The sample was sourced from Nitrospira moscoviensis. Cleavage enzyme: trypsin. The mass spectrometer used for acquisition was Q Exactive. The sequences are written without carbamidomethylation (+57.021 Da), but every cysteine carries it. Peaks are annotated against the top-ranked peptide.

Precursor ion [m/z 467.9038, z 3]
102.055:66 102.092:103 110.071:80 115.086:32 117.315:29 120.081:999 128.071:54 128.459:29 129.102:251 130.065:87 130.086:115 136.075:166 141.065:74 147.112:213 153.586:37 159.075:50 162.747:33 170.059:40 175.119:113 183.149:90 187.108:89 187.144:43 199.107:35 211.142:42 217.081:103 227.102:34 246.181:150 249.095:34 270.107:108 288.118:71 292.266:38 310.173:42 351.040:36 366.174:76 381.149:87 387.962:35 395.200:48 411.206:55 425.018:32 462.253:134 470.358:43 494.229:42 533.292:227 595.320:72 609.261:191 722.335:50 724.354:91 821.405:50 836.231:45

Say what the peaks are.
m/z 102.055: Imm-E
m/z 110.071: Imm-H
m/z 120.081: Imm-F
m/z 129.102: y1-H2O+
m/z 130.086: y1-NH3+
m/z 141.065: internal AS-H2O
m/z 147.112: y1+
m/z 159.075: internal AS
m/z 217.081: internal SE
m/z 246.181: y2+
m/z 270.107: internal ASE-H2O
m/z 288.118: internal ASE
m/z 366.174: internal HLD
m/z 381.149: b3+
m/z 462.253: y4+
m/z 494.229: b4+
m/z 533.292: y5+
m/z 609.261: b5+
m/z 722.335: b6+

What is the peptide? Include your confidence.
* DQHLDLFASEVK: secure

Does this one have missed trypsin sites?
None were missed.

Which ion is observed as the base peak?
m/z 120.081 represents Imm-F, namely the immonium ion of phenylalanine.

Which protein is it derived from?
Lipoprotein (NITMOv2_4118, A0A0K2GHS3), residues 123 to 134.

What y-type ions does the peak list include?
y1, y2, y4 and y5.